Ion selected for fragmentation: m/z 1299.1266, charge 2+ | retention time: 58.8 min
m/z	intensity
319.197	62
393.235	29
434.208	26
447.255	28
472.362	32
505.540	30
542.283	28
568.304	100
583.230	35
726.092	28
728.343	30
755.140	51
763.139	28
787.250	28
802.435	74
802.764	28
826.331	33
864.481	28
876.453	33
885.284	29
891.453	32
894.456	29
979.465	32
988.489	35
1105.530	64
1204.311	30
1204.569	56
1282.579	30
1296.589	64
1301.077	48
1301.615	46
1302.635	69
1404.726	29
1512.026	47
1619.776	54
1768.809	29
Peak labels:
m/z 319.197: y3
m/z 447.255: y4
m/z 542.283: b5
m/z 802.435: b7
m/z 988.489: b9
m/z 1204.569: b11
m/z 1619.776: b16
Suggested sequence: VAEELIFGESEVTSGASSDLEQATK - very likely
Chemical formula: C110H177N27O45
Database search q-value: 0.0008
Observed mass: 2596.239 Da
Order taken from the database: V1-L5, I6-F7, G8-E9, S10-E11, V12-A16, S17-E21, A23-K25

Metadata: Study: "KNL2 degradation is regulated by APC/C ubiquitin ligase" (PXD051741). In terms of species, the sample is from Arabidopsis thaliana. Recorded for this sample: extract: IgG bead affinity purification, in-gel tryptic digest. Protease: trypsin. These spectra were measured on maXis.